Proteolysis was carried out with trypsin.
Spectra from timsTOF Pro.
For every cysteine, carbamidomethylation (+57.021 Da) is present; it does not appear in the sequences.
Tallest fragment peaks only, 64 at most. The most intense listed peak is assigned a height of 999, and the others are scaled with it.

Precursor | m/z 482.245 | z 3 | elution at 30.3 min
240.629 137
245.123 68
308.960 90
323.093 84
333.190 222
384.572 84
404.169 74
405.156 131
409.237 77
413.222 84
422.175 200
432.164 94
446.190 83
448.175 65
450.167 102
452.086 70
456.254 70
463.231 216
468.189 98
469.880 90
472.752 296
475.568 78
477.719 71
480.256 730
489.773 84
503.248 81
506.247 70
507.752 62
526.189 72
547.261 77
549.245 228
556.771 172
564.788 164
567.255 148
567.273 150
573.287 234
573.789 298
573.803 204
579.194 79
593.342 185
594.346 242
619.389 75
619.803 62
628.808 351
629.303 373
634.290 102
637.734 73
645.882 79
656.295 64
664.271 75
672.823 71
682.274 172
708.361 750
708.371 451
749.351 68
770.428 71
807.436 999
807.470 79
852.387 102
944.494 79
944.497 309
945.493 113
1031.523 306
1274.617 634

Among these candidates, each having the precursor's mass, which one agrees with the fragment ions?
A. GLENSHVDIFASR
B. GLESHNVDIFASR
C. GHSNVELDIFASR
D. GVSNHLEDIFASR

(A)
Matched b and y ions stand at 13 for A, 10 for B, 7 for C and 7 for D.

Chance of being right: 99%
Fragment matches: 333.19 is y3+ +ASR | 480.26 is y4+ +F | 240.63 is y4++ | 593.34 is y5+ +I | 708.37 is y6+ +D | 807.44 is y7+ +V | 944.49 is y8+ +H | 472.75 is y8++ | 1031.52 is y9+ +S | 573.29 is y10++ +N | 1274.62 is y11+ +E | 852.39 is b8+ | 556.77 is b10++ +IF | 245.12 is y2-NH3+ | 463.23 is y4-NH3+ | 507.75 is y9-NH3++ | 628.81 is y11-H2O++ | 629.30 is y11-NH3++ | 573.79 is y10++ isotope